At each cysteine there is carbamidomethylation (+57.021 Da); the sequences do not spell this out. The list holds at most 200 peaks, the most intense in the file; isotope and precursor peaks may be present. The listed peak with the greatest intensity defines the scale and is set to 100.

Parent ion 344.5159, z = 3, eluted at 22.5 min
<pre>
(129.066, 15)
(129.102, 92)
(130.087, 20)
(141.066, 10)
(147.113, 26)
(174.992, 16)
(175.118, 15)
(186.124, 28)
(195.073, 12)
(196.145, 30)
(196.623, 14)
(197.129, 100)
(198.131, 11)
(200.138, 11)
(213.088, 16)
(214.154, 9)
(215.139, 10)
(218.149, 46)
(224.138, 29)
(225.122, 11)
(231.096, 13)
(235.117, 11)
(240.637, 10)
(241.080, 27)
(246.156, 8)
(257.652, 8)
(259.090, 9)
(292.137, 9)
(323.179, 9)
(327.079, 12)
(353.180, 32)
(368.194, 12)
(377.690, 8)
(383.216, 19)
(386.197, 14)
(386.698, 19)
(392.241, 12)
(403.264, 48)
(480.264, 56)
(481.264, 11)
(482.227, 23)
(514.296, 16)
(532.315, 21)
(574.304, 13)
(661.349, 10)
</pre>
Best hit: QLEEEGKAK - 99%
Formula: C43H74N12O17; Monoisotopic mass: 1030.5295 Da; Explained intensity: 42%; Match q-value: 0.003; Neutral mass: 1030.526 Da; Order not fixed by the main ion series: Q1-E3, G6-K7
Matched peaks:
- 129.102: y1-H2O
- 403.264: y4
- 218.149: y2
- 353.180: b3-H2O
- 224.138: b2-H2O
- 147.113: y1
- 482.227: b4-H2O
- 130.087: y1-NH3
- 386.698: y7-H2O 2+
- 514.296: y5-H2O
- 225.122: b2-NH3
- 200.138: y2-H2O
- 661.349: y6
- 214.154: a2
- 257.652: y5-H2O 2+

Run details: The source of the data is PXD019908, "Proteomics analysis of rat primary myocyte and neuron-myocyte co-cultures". Species: Rattus norvegicus. The study asks how sympathetic neurons affect cardiomyocyte network dynamics and conduction, using neonatal rat cardiomyocyte monocultures and sympathetic stellate neuron–cardiomyocyte co-cultures. Label-free proteomics compared co-cultures with myocyte monocultures. Only the co-culture runs are in this set. Proteins were cut into peptides with trypsin. The spectra were recorded on Q Exactive.